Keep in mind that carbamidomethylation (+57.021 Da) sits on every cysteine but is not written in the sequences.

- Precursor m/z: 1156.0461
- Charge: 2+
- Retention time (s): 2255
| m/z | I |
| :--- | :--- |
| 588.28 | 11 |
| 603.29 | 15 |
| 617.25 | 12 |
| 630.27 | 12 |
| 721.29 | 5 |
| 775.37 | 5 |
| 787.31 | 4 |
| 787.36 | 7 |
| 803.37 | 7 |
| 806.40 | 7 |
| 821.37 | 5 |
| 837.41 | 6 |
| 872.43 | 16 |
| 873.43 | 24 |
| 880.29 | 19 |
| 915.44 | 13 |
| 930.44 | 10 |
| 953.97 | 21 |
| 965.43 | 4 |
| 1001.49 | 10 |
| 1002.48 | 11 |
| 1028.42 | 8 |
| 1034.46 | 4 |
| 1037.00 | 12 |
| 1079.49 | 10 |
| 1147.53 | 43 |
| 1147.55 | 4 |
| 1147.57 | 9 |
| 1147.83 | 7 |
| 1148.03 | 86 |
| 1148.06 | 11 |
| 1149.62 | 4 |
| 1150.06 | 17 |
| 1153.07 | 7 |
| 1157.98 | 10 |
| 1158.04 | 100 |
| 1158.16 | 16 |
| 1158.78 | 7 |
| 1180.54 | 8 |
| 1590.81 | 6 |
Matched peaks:
mz,ion
603.29,y4
617.25,b5-NH3
775.37,y6
803.37,b7-NH3
872.43,y7
915.44,b8-H2O
1079.49,b9-NH3
1147.55,precursor-NH3++
1180.54,b10-NH3
1590.81,y13
Sequence: QDYLNSVIYTNQPTAQYHR
Estimated probability: 60%
Other candidates: another sequence or form, 40%
Measured neutral mass: 2310.078 Da

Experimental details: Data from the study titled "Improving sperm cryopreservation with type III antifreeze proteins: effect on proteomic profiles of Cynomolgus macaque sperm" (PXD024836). The proteins underwent trypsin digestion. The mass spectrometer was timsTOF Pro.